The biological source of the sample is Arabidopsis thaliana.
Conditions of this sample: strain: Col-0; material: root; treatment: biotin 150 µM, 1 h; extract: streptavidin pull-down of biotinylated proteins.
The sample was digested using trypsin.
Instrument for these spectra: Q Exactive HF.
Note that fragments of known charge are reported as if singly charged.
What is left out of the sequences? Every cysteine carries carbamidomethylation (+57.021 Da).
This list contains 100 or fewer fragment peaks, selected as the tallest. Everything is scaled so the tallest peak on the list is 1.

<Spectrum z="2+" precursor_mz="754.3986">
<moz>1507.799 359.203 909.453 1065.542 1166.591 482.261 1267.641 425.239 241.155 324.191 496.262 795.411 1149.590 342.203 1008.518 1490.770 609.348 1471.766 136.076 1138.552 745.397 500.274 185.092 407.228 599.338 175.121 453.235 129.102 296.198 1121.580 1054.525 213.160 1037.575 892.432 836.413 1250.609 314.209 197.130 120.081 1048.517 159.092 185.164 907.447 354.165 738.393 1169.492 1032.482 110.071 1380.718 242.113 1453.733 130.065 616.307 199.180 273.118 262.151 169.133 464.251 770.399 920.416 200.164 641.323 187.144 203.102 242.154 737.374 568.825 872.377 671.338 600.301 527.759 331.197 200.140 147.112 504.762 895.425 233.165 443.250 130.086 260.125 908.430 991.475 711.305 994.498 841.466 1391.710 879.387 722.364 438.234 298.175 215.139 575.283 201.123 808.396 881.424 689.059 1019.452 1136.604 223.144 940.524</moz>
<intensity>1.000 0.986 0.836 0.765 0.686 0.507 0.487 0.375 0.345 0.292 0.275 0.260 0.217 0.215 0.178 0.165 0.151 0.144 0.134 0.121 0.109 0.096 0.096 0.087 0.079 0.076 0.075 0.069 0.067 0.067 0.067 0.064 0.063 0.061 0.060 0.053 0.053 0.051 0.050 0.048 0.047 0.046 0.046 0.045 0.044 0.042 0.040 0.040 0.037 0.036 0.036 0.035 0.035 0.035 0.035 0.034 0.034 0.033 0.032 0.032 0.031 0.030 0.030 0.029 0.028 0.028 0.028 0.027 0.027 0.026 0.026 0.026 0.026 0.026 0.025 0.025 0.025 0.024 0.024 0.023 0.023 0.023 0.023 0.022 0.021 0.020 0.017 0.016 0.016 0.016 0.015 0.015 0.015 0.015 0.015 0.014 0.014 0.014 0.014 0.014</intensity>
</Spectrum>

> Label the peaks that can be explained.
- y1 +R, 175.12
- y2 +S, 262.15
- y3 +P, 359.20
- y4 +H, 496.26
- y5 +L, 609.35
- y6 +E, 738.39
- y7 +G, 795.41
- y8 +N, 909.45
- y9 +V, 1008.52
- y9 2+, 504.76
- y10 +G, 1065.54
- y11 +T, 1166.59
- y12 +T, 1267.64
- y13 +L, 1380.72
- b2 +(fo)-VL, 241.16
- b3 +T, 342.20
- b4 +T, 443.25
- b5 +G, 500.27
- b6 +V, 599.34
- b8 +NG, 770.40
- b11 +ELH, 1149.59
- y8-NH3, 892.43
- y10-NH3, 1048.52
- y11-NH3 2+, 575.28
- y12-NH3, 1250.61
- b2-H2O, 223.14
- b3-H2O, 324.19
- b4-H2O, 425.24
- b5-H2O, 482.26
- b9-H2O, 881.42
- a2, 213.16
- a3, 314.21
- precursor-H2O 2+, 745.40
- internal PS, 185.09
- internal LT-CO, 187.14
- internal LT-H2O, 197.13
- internal TT, 203.10
- internal LT, 215.14
- internal TTG-H2O, 242.11
- internal TTG, 260.13
- H immonium, 110.07

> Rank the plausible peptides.
1) (fo)-VLTTGVNGELHPSR [0.90]

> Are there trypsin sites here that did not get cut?
Zero missed sites.

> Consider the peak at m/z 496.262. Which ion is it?
The ion y4 gives the peak at m/z 496.262; it corresponds to the last 4 residues (HPSR), charge 1+.

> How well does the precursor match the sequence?
The computed m/z is 754.3968; the error is therefore +2.4 ppm.